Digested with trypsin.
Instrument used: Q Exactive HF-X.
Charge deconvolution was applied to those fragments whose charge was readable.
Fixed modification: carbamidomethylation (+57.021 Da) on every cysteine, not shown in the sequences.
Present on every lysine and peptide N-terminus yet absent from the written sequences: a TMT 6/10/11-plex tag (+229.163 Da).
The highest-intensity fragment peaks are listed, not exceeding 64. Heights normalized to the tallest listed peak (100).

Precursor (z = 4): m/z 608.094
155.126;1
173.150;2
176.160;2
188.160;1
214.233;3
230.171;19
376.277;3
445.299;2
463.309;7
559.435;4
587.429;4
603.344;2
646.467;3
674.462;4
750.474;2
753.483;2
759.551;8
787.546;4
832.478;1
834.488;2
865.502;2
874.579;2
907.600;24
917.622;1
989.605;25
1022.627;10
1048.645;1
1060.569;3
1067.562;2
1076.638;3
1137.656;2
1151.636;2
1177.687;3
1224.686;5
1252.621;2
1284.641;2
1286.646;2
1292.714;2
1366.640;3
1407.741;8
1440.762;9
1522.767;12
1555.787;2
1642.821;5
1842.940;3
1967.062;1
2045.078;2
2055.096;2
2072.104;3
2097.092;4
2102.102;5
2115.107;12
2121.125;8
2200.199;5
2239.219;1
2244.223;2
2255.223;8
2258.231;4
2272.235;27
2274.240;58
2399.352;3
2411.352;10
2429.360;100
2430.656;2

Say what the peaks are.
{"y1+": 376.28, "y2+": 463.31, "y4+": 907.60, "y5+": 1022.63, "y6+": 1137.66, "y7+": 1224.69, "y9+": 1440.76, "y10+": 1555.79, "y11+": 1642.82, "y13+": 1842.94, "b1+": 587.43, "b2+": 674.46, "b3+": 787.55, "b4+": 874.58, "b5+": 989.61, "b6+": 1076.64, "b7++": 603.34, "b8+": 1292.71, "b9+": 1407.74, "b10+": 1522.77, "b12+": 1967.06, "y2-H2O+": 445.30, "a1+": 559.44, "a2+": 646.47, "a3+": 759.55, "a6+": 1048.65, "precursor+": 2429.36, "whole tag": 230.17}

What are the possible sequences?
KSLSDSESDDSKSK - very high, 99%

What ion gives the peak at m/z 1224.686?
The peak at m/z 1224.686 is the ion y7+, which here means the last 7 residues (SDDSKSK), charge 1+.

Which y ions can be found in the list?
y1, y2, y4, y5, y6, y7, y9, y10, y11 and y13.